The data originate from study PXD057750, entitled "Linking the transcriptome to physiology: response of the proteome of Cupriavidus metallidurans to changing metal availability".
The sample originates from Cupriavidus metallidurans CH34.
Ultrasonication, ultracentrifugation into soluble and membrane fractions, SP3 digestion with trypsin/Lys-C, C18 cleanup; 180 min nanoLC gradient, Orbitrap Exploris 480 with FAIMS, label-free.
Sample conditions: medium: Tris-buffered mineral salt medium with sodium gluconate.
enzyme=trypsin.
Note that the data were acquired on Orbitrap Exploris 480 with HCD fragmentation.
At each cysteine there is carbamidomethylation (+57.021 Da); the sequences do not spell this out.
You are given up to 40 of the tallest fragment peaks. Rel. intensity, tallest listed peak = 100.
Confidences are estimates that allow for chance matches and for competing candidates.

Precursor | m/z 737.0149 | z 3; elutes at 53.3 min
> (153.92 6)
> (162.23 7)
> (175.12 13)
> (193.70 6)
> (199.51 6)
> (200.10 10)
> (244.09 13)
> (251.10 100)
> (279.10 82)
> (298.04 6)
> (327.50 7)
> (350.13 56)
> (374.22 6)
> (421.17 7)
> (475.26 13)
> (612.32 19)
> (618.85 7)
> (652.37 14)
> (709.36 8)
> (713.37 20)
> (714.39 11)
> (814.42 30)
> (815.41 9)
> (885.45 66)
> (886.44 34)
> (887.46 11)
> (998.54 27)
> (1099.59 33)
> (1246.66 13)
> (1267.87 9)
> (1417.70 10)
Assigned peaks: 175.12: y1 | 200.10: internal-AQ | 244.09: internal-QD | 251.10: a2 | 279.10: b2 | 350.13: b3 | 374.22: y3 | 421.17: b4 | 475.26: y4 | 612.32: y5 | 709.36: y13++ | 713.37: y6 | 814.42: y7 | 885.45: y8 | 998.54: y9 | 1099.59: y10 | 1246.66: y11 | 1417.70: y13
Likeliest peptide: DYAAQDQGNFTIATTHTQAR
Confidence: high
PTMs: none; Elemental formula: C93H141N29O34; Monoisotopic mass: 2208.0196 Da; Precursor error: +1.5 ppm; Cleavages seen: 14 of 19; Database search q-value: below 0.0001; Organism: Cupriavidus metallidurans; Measured neutral mass: 2208.023 Da